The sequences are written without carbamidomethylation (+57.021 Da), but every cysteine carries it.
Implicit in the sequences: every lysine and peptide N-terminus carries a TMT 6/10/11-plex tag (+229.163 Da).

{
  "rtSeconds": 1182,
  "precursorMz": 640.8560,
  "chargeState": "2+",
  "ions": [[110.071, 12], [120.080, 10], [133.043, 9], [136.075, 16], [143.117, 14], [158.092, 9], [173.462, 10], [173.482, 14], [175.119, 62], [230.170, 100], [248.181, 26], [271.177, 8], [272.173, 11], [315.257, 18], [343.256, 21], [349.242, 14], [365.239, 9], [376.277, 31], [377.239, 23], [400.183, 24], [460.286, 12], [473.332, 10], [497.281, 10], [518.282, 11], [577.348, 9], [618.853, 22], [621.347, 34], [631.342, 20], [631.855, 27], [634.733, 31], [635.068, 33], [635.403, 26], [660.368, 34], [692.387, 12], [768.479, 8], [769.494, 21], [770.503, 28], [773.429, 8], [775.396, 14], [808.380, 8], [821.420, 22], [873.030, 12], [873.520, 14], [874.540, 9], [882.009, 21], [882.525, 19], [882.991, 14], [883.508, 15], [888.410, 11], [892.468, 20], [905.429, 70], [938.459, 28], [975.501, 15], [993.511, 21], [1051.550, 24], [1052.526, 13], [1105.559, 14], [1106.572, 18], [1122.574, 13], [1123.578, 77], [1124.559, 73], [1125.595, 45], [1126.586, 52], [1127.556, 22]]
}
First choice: LYDAEATLR (confidence 99%)
Mods: only the fixed ones
Formula: C54[13C]4H94N13[15N]O18
Theoretical neutral mass: 1279.6975 Da
Intensity explained: 32%
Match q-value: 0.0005
Protein's organism: Chlamydomonas reinhardtii
Peak annotations:
* 175.119 = y1 +R
* 460.286 = y4 +ATL
* 660.368 = y6 +AE
* 775.396 = y7 +D
* 938.459 = y8 +Y
* 343.256 = b1 +L
* 621.347 = b3 +YD
* 692.387 = b4 +A
* 821.420 = b5 +E
* 892.468 = b6 +A
* 993.511 = b7 +T
* 158.092 = y1-17
* 271.177 = y2-17
* 975.501 = b7-18
* 315.257 = a1
* 631.855 = p-18^2+
* 136.075 = Y immonium
* 230.170 = cleaved tag

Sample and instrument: Sample from Chlamydomonas reinhardtii. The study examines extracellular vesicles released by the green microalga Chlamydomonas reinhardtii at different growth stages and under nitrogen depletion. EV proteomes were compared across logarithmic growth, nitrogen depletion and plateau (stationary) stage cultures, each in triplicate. Conditions of this sample: material: extracellular vesicles from culture medium. Digestion: trypsin. The instrument in this experiment was Orbitrap Fusion; ions were fragmented by HCD.